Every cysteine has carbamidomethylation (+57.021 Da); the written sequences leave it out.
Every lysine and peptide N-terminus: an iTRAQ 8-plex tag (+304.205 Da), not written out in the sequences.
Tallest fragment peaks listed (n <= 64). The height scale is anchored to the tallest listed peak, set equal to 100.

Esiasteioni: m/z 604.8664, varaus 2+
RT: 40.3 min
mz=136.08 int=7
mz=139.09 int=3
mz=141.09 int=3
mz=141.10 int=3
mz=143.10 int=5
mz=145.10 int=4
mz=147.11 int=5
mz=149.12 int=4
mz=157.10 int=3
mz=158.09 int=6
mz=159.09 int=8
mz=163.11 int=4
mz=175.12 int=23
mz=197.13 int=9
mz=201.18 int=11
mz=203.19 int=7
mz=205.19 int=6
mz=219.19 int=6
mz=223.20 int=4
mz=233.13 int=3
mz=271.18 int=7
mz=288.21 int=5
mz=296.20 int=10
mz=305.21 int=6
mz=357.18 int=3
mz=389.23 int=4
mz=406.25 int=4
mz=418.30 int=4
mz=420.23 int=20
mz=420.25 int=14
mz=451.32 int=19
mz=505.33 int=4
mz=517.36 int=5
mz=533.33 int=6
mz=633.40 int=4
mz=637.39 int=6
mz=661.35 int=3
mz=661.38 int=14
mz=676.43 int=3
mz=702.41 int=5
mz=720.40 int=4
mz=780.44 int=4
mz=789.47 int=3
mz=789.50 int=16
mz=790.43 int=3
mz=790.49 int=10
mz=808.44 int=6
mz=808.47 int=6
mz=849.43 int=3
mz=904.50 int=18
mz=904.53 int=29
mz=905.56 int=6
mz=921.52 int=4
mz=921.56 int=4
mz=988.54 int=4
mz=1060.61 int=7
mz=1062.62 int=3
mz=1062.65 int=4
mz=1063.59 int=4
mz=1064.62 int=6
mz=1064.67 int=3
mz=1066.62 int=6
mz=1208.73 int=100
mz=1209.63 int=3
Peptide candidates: {"DLQFLLR": "very high"}
Modified residues: only the fixed ones
Monoisotopic mass: 1207.7232 Da
Mass error: -4.1 ppm
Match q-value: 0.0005
Observed mass: 1207.718 Da
Peak labels: 175.12 is y1, 288.21 is y2, 789.50 is y6, 533.33 is b2, 661.38 is b3, 808.44 is b4, 921.52 is b5, 158.09 is y1-NH3, 271.18 is y2-NH3, 790.43 is b4-H2O, 904.50 is b5-NH3, 505.33 is a2, 633.40 is a3, 1208.73 is p

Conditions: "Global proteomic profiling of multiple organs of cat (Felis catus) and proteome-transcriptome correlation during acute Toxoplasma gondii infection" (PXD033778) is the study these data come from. The biological material was derived from Felis catus. Recorded for this sample: time: 7 days post-infection. Enzymatic digestion was performed using trypsin. Measured on TripleTOF 5600.